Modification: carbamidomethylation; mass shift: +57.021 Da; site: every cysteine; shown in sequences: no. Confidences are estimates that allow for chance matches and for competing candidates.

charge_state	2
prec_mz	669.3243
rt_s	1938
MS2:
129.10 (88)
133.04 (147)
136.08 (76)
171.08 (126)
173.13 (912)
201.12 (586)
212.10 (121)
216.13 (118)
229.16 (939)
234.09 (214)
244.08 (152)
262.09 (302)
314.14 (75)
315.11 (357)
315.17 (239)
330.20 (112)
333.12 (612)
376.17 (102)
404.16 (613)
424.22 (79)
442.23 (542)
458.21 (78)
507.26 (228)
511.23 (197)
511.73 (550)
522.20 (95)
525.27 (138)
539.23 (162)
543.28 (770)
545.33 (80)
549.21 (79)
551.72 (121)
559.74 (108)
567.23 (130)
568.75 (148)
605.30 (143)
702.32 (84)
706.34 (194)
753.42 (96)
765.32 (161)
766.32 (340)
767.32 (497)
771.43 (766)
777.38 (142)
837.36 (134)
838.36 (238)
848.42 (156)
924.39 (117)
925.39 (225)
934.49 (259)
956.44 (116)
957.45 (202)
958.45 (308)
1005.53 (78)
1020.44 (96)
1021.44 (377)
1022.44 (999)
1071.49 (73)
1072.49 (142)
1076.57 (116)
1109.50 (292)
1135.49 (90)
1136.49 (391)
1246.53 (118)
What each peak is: 229.16: y2; 330.20: y3; 545.33: y5; 771.43: y7; 934.49: y8; 1005.53: y9; 1076.57: y10; 262.09: b2; 333.12: b3; 404.16: b4; 567.23: b5; 1109.50: b10; 753.42: y7-H2O; 244.08: b2-H2O; 315.11: b3-H2O; 549.21: b5-H2O; 133.04: a1; 234.09: a2; 376.17: a4; 539.23: a5; 314.14: internal-PES; 442.23: internal-PESK; 543.28: internal-PESKT; 136.08: immonium Y
First choice: CTAAYPESKTPL
Est. probability: 99%
PTMs: only the fixed ones
Theoretical neutral mass: 1336.6333 Da
Explained intensity: 43%
Bond coverage: 7 of 11
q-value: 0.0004
Protein: Immunoglobulin heavy constant alpha 1 (IGHA1, P01876)
Residues: 204-215
Taxon: Homo sapiens
Cleavage: one end was not made by the enzyme

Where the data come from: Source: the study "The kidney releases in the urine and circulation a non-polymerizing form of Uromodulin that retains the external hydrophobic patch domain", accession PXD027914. Organism: Homo sapiens. Sample conditions: method: Orbitrap Fusion Lumos, chymotrypsin digest, EThcD. The digesting enzyme was chymotrypsin. Fragmentation used: HCD.